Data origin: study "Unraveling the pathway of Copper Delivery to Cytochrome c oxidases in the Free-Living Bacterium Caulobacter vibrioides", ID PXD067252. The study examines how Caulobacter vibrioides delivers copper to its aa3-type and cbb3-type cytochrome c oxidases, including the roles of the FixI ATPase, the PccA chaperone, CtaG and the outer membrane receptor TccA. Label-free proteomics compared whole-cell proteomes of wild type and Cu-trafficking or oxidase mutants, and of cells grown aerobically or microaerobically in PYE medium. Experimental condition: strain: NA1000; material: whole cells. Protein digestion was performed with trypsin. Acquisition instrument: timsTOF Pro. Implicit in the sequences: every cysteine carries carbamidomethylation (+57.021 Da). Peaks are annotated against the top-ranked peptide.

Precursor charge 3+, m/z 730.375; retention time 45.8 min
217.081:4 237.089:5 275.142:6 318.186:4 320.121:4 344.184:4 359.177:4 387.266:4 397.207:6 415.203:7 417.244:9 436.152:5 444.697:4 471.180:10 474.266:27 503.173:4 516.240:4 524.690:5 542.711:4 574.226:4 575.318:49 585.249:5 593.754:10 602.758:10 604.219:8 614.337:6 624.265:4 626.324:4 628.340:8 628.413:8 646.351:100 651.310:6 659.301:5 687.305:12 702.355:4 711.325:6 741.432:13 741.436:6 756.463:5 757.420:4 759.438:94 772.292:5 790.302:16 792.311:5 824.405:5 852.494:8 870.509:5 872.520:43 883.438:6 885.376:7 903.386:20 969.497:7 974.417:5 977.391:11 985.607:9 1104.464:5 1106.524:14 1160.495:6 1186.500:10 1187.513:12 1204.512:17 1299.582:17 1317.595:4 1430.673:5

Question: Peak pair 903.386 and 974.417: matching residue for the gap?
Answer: The residue matching the gap of 71.031 is alanine (A), residue mass 71.037.

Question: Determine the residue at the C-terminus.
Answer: Lysine (K)

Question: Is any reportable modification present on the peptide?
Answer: No modifications to list.

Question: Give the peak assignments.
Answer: y4 (417.244); y5 (474.266); y6 (575.318); y7 (646.351); y8 (759.438); y9 (872.520); y10 (985.607); b2 (217.081); b6 (604.219); b7 (790.302); b8 (903.386); b9 (974.417); b11 (1204.512); b12 (1317.595); b13 (1430.673); y7-H2O (628.340); y8-H2O (741.432); b5-H2O (471.180); b7-H2O (772.292); b8-H2O (885.376); b11-H2O (1186.500); b12-H2O (1299.582); int(ETI) (344.184); b11-H2O isotope (1187.513)

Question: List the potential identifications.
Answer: TDSGQDWIAETIIIATGAQAK (confidence 0.99)

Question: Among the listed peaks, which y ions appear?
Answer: y4, y5, y6, y7, y8, y9 and y10.

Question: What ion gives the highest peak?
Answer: Assignment for m/z 646.351: y7, i.e. the last 7 residues (ATGAQAK), charge 1+.

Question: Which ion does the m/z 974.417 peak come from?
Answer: m/z 974.417 corresponds to b9, i.e. the first 9 residues (TDSGQDWIA), charge 1+.

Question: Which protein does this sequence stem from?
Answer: Thioredoxin reductase (CCNA_02964, A0A0H3CAF0), residues 101 to 121.